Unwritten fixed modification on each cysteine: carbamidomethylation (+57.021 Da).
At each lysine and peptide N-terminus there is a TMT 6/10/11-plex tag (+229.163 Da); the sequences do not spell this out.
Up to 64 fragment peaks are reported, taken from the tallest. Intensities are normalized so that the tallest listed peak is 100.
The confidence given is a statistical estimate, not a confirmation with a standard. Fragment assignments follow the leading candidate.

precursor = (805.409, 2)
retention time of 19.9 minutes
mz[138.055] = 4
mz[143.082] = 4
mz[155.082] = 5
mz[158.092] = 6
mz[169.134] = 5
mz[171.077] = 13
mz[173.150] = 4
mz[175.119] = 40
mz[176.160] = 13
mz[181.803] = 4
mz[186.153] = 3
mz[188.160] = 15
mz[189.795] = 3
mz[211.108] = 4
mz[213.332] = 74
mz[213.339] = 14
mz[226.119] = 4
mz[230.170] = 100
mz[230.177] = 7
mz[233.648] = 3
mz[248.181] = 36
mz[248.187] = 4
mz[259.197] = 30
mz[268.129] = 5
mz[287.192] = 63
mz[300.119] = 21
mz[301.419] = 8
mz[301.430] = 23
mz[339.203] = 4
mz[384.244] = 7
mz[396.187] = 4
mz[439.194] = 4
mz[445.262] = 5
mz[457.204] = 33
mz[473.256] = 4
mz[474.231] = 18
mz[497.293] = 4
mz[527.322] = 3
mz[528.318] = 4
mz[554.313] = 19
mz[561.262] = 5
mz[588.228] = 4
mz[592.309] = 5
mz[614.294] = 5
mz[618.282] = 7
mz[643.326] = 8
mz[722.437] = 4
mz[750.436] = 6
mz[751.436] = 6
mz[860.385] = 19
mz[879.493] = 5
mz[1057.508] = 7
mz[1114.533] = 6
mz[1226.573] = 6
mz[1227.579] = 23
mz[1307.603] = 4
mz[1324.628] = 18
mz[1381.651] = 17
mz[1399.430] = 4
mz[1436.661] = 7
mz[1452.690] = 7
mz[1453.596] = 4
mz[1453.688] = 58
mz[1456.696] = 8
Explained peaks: y1 = 175.119 | y4 = 474.231 | y5 = 561.262 | y6 = 618.282 | y9 = 860.385 | y13 = 1226.573 | b1 = 287.192 | b2 = 384.244 | b3 = 497.293 | b4 = 554.313 | b6 = 750.436 | y1-NH3 = 158.092 | y4-NH3 = 457.204 | a1 = 259.197 | a6 = 722.437 | int. PP(ox)G = 268.129 | int. P(ox)GE = 300.119 | cleaved tag = 230.170
Suggested sequence: GPP(ox)GPVGANGSP(ox)GER (75%)
Neutral mass: 1608.803 Da

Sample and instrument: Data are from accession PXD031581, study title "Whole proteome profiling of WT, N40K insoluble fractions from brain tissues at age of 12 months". Source species: Mus musculus. Digestion of the proteins employed trypsin. Fragmentation: HCD; instrument: Q Exactive HF.